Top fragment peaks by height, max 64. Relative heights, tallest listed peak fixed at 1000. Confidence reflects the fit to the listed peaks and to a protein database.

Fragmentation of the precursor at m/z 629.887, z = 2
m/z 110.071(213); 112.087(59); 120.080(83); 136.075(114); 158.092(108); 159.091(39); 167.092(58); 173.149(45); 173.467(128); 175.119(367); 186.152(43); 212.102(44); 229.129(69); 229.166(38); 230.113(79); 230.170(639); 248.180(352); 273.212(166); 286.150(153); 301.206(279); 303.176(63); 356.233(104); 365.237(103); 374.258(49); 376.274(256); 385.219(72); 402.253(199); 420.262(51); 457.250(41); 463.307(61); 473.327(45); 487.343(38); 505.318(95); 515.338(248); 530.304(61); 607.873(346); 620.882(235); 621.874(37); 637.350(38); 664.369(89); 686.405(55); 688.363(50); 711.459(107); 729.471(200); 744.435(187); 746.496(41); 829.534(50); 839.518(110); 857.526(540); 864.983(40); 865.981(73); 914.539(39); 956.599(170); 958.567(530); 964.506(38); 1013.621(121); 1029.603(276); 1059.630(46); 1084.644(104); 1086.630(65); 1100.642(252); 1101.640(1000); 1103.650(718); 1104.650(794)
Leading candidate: [+229.1629]-ATLLTQVGAR
Confidence in the match: 99%
Could also be: none
Molecular formula: C52[13C]4H100N15[15N]O16
Monoisotopic mass: 1257.7608 Da
Matched intensity: 46%
Cleavages seen: 8 of 9
Taxon: Chaetomium thermophilum
Neutral mass: 1257.759 Da
What each peak is:
112.087 immonium R-NH3
158.092 y1-NH3
175.119 y1
229.129 y2-NH3
230.170 tag ion
273.212 a1
286.150 y3-NH3
301.206 b1
303.176 y3
374.258 a2
385.219 y4-NH3
402.253 b2
420.262 y8-H2O(2+)
487.343 a3
515.338 b3
530.304 y5
620.882 precursor-H2O(2+)
711.459 b5-H2O
729.471 b5
744.435 y7
829.534 a6
839.518 b6-H2O
857.526 b6
956.599 b7
958.567 y9
1013.621 b8
1084.644 b9

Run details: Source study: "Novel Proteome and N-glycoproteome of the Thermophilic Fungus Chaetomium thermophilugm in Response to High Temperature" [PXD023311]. Species sampled: Thermochaetoides thermophila. Recorded for this sample: strain: CGMCC 3.17990; material: mycelium; medium: CCM medium; time: 3 days growth; temperature: 30, 50 and 55 °C mixed in one TMT set; fraction: 16. enzyme=trypsin. The instrument in this experiment was Q Exactive Plus; ions were fragmented by HCD.